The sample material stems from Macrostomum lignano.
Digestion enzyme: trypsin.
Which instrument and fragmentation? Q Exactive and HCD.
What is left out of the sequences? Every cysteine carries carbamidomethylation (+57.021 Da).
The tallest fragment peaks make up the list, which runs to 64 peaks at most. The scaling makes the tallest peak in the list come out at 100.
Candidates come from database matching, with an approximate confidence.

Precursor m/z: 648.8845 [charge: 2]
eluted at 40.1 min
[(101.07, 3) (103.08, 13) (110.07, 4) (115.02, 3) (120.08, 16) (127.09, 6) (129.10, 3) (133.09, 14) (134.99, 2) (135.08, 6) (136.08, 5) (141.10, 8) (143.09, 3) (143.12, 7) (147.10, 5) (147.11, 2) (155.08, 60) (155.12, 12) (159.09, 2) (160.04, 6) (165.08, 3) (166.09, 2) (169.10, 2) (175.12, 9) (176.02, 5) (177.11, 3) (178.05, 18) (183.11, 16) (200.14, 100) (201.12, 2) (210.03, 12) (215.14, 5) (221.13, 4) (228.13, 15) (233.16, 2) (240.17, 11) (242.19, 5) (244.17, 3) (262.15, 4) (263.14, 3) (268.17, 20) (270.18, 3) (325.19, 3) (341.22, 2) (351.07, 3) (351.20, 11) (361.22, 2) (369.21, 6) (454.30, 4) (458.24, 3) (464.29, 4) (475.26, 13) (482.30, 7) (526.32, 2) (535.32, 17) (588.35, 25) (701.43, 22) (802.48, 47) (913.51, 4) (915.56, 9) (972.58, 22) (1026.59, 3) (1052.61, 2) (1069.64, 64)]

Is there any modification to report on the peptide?
Negative.

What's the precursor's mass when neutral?
The calculation (m/z − 1.00728) × 2 returns 1295.754 Da.

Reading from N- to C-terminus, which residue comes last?
Arginine, R.

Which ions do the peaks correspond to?
127.09 = int. PG-CO | 155.08 = int. PG | 175.12 = y1 | 200.14 = a2 | 215.14 = int. IT | 228.13 = b2 | 262.15 = y2 | 268.17 = int. IPG | 325.19 = b3 | 341.22 = int. LIN | 361.22 = y3 | 369.21 = int. PGIT | 458.24 = y4-NH3 | 475.26 = y4 | 482.30 = int. PGITL | 526.32 = y10-H2O 2+ | 535.32 = y10 2+ | 588.35 = y5 | 701.43 = y6 | 802.48 = y7 | 915.56 = y8 | 972.58 = y9 | 1052.61 = y10-NH3 | 1069.64 = y10

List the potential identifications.
NIPGITLINVSR
Probability correct: 99%

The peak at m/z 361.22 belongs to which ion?
Peak at m/z 361.22, assigned y3: the last 3 residues (VSR), charge 1+.

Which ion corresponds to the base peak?
The peak at m/z 200.14 belongs to a2, i.e. the first 2 residues (NI), charge 1+, minus CO.

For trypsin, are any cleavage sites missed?
No site was missed.